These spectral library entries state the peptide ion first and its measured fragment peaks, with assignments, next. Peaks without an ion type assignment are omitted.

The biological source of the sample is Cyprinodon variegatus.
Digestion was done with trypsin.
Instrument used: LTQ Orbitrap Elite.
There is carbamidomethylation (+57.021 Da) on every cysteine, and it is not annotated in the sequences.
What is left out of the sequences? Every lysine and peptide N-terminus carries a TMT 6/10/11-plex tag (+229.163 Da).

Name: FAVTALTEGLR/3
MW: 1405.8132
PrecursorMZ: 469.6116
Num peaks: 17
158.093 11 y1-NH3+
175.119 22 y1+
230.170 31 tag ion
328.199 24 y3-NH3+
345.224 13 y3+
349.244 10 a1+
377.238 47 b1+
420.281 9 a2+
448.276 100 b2+
474.266 14 y4+
519.349 22 a3+
547.343 41 b3+
575.316 61 y5+
630.381 36 b4-H2O+
648.390 62 b4+
688.400 18 y6+
719.430 24 b5+
ID confidence: probable

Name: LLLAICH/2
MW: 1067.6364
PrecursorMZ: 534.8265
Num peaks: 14
110.071 49 H immonium
156.077 89 y1+
227.176 5 int(LL)
230.170 42 tag ion
298.097 18 y2-H2O+
315.259 15 a1+
316.108 16 y2+
343.254 55 b1+
428.343 9 a2+
456.339 86 b2+
541.428 14 a3+
569.423 100 b3+
640.459 97 b4+
753.542 10 b5+
ID confidence: probable

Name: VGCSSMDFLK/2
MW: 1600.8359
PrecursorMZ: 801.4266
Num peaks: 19
120.081 5 F immonium
230.170 100 tag ion
301.244 18 a1+
329.239 9 b1+
376.276 32 y1+
386.260 5 b2+
489.359 10 y2+
518.296 7 a3+
546.287 6 b3+
605.330 6 a4+
633.320 5 b4+
636.427 11 y3+
692.357 8 a5+
720.354 7 b5+
751.453 5 y4+
966.422 34 b7+
1113.481 7 b8+
1273.600 6 y9+
1601.841 10 precursor+
ID confidence: secure

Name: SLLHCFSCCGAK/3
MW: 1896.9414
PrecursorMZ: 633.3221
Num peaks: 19
110.071 66 H immonium
120.081 7 F immonium
133.043 25 C(cam) immonium
230.170 33 tag ion
317.202 16 b1+
340.718 21 b4++
376.275 16 y1+
402.292 11 a2+
420.734 7 b5++
430.286 49 b2+
447.313 13 y2+
504.334 25 y3+
515.378 14 a3+
543.370 100 b3+
652.432 13 a4+
664.363 14 y4+
680.429 24 b4+
824.392 8 y5+
911.422 10 y6+
ID confidence: secure